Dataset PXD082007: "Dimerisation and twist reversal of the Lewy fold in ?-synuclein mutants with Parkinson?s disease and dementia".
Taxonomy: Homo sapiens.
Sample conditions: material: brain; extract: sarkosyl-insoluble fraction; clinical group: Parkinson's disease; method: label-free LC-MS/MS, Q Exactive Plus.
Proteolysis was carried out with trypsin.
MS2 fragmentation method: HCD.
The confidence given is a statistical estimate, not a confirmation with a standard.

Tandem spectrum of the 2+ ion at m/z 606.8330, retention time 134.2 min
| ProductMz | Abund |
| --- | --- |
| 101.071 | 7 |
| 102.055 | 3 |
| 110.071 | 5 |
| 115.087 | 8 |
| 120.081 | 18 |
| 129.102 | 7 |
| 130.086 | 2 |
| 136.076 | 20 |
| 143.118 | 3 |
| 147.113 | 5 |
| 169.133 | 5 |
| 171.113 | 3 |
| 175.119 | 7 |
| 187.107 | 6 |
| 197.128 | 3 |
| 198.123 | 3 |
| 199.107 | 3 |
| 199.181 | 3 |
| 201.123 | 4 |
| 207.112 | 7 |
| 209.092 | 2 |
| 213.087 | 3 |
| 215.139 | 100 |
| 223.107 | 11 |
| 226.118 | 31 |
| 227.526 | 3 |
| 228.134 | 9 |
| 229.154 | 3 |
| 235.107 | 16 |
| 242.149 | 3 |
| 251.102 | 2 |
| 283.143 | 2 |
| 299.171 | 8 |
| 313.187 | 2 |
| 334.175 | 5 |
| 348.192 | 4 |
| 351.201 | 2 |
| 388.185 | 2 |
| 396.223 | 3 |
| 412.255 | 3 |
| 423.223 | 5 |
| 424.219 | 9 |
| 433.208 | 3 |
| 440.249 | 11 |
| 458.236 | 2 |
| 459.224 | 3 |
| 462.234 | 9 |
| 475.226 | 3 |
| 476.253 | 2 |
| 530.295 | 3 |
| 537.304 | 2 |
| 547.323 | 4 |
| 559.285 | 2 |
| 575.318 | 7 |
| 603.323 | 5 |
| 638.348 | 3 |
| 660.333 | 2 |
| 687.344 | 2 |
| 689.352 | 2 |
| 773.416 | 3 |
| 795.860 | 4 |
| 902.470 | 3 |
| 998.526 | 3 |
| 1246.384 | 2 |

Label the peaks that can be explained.
m/z 215.139: y2
m/z 440.249: y4
m/z 638.348: y6
m/z 235.107: b2
m/z 334.175: b3
m/z 462.234: b4
m/z 575.318: b5
m/z 773.416: b7
m/z 998.526: b9
m/z 197.128: y2-H2O
m/z 423.223: y4-NH3
m/z 207.112: a2
m/z 547.323: a5
m/z 143.118: internal AV-CO
m/z 171.113: internal AV
m/z 198.123: internal PQ-CO
m/z 199.107: internal PT
m/z 226.118: internal PQ
m/z 228.134: internal VQ
m/z 242.149: internal QL
m/z 299.171: internal AVQ
m/z 412.255: internal AVQL
m/z 424.219: internal PTPQ
m/z 101.071: immonium Q
m/z 136.076: immonium Y

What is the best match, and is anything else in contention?
YAVQLPTPQPV [secure, 99%]

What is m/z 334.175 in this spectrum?
Assignment for m/z 334.175: b3, i.e. the first 3 residues (YAV), charge 1+.

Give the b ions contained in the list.
b2, b3, b4, b5, b7 and b9.

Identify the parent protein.
WD repeat-containing protein 37 (WDR37, Q9Y2I8), residues 228 to 238.